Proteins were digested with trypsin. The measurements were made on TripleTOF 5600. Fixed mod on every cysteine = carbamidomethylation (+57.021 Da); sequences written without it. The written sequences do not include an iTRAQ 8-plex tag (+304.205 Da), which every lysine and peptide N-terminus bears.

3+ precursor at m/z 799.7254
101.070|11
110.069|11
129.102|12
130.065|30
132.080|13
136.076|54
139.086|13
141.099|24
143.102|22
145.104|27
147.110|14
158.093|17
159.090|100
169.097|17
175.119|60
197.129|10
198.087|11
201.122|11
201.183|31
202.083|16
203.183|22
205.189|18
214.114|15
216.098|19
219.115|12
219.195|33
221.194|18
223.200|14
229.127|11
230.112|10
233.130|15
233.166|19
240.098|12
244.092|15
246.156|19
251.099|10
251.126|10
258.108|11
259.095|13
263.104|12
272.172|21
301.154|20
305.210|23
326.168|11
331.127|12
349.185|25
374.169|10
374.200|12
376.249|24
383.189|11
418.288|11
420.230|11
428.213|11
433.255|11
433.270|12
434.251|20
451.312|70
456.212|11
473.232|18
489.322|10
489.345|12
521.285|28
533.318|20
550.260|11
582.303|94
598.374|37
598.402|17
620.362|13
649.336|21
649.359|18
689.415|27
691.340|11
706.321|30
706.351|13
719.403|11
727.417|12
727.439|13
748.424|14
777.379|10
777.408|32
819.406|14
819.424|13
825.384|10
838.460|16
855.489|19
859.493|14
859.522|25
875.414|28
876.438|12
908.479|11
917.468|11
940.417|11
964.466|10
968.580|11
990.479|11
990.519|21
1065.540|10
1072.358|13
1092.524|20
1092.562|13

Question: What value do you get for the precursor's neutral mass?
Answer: (m/z − 1.00728) × 3 = 2396.154 Da.

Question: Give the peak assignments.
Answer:
  175.119 y1
  349.185 y3
  819.424 y7
  1092.524 y9
  433.270 b1
  777.408 b4
  990.519 b6
  158.093 y1-NH3
  101.070 immonium Q
  159.090 immonium W

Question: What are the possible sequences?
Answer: QTDQVNWESWLLEDSSR - near certain

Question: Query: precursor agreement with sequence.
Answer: Against the calculated m/z of 799.7257, the error is -0.3 ppm.